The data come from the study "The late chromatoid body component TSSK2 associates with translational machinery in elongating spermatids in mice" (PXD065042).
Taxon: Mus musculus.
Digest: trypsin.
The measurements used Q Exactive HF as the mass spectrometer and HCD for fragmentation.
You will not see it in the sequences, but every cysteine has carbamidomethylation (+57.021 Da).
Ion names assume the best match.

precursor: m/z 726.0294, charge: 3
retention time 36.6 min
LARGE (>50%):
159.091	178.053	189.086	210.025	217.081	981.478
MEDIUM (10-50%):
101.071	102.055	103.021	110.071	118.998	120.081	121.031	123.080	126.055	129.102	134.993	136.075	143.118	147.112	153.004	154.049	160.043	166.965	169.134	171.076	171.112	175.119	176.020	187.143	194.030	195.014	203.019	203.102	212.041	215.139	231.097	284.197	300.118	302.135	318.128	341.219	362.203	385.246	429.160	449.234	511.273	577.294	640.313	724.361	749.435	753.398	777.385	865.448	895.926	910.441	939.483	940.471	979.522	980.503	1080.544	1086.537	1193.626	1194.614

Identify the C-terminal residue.
K, that is, lysine.

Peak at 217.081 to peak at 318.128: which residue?
Taking the difference yields 101.047, in agreement with threonine (T), residue mass 101.048.

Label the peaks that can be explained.
y_1 +K 147.112, y_3 +SQ 362.203, y_4 +S 449.234, y_5 +Q 577.294, y_6 +F 724.361, y_7 +W 910.441, y_8 +A 981.478, y_9 +V 1080.544, y_10 +L 1193.626, y_15++ 865.448, y_17++ +TE 980.503, b_2 +SE 217.081, b_3 +T 318.128, y_1-H2O 129.102, b_3-H2O 300.118, b_4-H2O 429.160, a_2 189.086, internal LVA 284.197, internal TEA 302.135, imm. Q 101.071, imm. E 102.055, imm. H 110.071, imm. F 120.081, imm. W 159.091

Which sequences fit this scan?
SETEASLQHLVAWFQSSQK (99%)

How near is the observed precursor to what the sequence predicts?
The calculated m/z comes out at 726.0272, for an error of +3.1 ppm.